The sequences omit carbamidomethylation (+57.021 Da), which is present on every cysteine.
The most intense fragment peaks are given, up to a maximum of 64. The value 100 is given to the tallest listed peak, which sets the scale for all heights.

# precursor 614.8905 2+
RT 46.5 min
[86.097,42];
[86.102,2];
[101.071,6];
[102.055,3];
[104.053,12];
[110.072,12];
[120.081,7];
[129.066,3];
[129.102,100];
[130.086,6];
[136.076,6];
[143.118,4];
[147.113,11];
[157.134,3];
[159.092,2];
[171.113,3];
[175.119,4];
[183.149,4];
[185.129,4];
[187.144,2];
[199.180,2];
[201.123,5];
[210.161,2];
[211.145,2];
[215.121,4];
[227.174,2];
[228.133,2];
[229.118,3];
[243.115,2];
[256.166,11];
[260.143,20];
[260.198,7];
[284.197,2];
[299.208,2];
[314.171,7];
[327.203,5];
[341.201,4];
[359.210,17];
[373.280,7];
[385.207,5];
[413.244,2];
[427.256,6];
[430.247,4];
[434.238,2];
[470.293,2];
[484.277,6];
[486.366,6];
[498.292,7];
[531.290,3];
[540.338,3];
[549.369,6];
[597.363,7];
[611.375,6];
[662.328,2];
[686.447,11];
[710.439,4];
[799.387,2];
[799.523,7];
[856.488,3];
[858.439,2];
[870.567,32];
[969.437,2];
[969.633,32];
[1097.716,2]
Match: MKVAIAEILLK
Conf.: 99%
Other possibilities: n/a
Molecular formula: C57H105N13O14S; Matched intensity: 77%; Bonds covered: 9 of 10; Stretches of unproven order: A6-E7
Assignments:
ion	m/z
y1-H2O	129.102
Imm-L/I	86.097
y9	969.633
y8	870.567
b2	260.143
b3	359.210
Imm-M	104.053
y1	147.113
y6	686.447
int AIA	256.166
y2	260.198
y7	799.523
y3	373.280
int IAE	314.171
int IAEI	427.256
y1-NH3	130.086
y4	486.366
y10^2	549.369
int AIAE	385.207
b3-H2O	341.201
b4	430.247
int VA-CO	143.118
int AI	185.129
int AI-CO	157.134
Imm-E	102.055
int VA	171.113
b8	856.488
b2-NH3	243.115
y10	1097.716
int KVA	299.208
int IL	227.174
int VAI	284.197
int IL-CO	199.180

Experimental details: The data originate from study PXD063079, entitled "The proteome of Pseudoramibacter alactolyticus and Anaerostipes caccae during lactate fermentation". The study's record names Anaerostipes caccae and Pseudoramibacter alactolyticus. The sample: material: cells; time: mid-exponential phase. The protein sample was treated with trypsin for digestion. Precursors were fragmented using HCD; instrument: Q Exactive.